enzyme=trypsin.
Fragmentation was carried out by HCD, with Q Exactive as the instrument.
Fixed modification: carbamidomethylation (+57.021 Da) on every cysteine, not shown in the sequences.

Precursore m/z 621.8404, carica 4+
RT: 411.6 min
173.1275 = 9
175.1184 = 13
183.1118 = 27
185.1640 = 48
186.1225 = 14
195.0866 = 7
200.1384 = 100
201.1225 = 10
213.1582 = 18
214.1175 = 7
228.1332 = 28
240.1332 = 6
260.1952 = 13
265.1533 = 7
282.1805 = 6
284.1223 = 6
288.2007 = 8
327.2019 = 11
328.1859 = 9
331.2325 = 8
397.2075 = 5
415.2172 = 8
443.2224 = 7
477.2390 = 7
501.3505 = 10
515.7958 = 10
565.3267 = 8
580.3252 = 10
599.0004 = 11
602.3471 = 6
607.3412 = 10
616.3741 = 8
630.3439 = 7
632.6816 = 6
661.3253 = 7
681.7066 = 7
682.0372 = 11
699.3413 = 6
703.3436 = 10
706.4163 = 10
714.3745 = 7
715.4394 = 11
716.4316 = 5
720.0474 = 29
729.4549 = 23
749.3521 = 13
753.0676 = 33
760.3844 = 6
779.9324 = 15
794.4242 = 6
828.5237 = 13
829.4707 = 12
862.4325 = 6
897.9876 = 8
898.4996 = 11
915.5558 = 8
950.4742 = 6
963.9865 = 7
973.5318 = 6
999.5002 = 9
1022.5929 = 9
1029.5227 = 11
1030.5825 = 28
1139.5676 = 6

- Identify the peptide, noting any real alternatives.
  NLVDFTHVSNVVHGHILAAEALK
Posterior probability: 0.99

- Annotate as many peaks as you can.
  185.1640 LV-CO internal, 186.1225 NV-CO internal, 195.0866 HG internal, 200.1384 a2, 213.1582 LV internal, 214.1175 NV internal, 228.1332 b2, 260.1952 y2, 327.2019 b3, 328.1859 LVD internal, 331.2325 y3, 580.3252 y11^2+, 599.0004 y17^3+, 602.3471 y6, 632.6816 y18^3+, 681.7066 y19^3+, 682.0372 y19^3+ iso1, 715.4394 y7, 720.0474 y20^3+, 753.0676 y21^3+, 760.3844 b14^2+, 779.9324 y15^2+, 828.5237 y8, 829.4707 y16^2+, 897.9876 y17^2+, 1022.5929 y10

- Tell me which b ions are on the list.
  b2, b3 and b14.